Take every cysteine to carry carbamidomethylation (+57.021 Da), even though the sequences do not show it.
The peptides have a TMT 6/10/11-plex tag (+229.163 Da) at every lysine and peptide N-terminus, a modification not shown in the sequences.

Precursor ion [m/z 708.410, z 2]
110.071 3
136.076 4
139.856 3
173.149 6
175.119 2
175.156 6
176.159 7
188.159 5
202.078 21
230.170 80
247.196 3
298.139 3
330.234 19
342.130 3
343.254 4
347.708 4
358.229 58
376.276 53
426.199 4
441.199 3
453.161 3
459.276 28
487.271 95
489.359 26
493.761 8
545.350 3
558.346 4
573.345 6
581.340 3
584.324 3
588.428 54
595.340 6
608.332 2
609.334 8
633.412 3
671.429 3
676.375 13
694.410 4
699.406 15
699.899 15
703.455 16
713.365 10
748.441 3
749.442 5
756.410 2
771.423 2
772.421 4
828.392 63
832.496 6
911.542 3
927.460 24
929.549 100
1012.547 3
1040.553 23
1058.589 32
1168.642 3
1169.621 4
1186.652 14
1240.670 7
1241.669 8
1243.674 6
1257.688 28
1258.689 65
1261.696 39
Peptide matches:
#1 QEPEDVLK, probability 99%
Modifications: only the fixed ones
Elemental formula: C57[13C]8H108N12[15N]2O20
Monoisotopic mass: 1414.8073 Da
Order not shown by the fragments: none
Peak assignments: {"376.276": "y1 +K", "489.359": "y2 +L", "588.428": "y3 +V", "703.455": "y4 +D", "832.496": "y5 +E", "929.549": "y6 +P", "1058.589": "y7 +E", "358.229": "b1 +Q", "487.271": "b2 +E", "584.324": "b3 +P", "713.365": "b4 +E", "828.392": "b5 +D", "927.460": "b6 +V", "1040.553": "b7 +L", "911.542": "y6-H2O", "330.234": "a1", "459.276": "a2", "1012.547": "a7", "699.406": "p-H2O(2+)", "699.899": "p-NH3(2+)", "342.130": "int(PED)", "441.199": "int(PEDV)", "230.170": "cleaved tag"}

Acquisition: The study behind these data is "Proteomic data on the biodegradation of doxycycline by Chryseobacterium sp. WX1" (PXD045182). Sample from Chryseobacterium sp. P567. A doxycycline-degrading bacterium, Chryseobacterium sp. WX1, was studied to understand the molecular basis of doxycycline degradation. Cells were grown in triplicate in degradation medium with or without doxycycline (50 mg/L) for 24 h, and proteomes were compared by TMT-labelled quantitative proteomics, with the pooled TMT sample fractionated into 14 runs. Sample conditions: strain: WX1; material: cells; time: 24 h; medium: doxycycline degradation medium. Digestion: trypsin. Acquisition details: instrument Orbitrap Exploris 480, fragmentation HCD.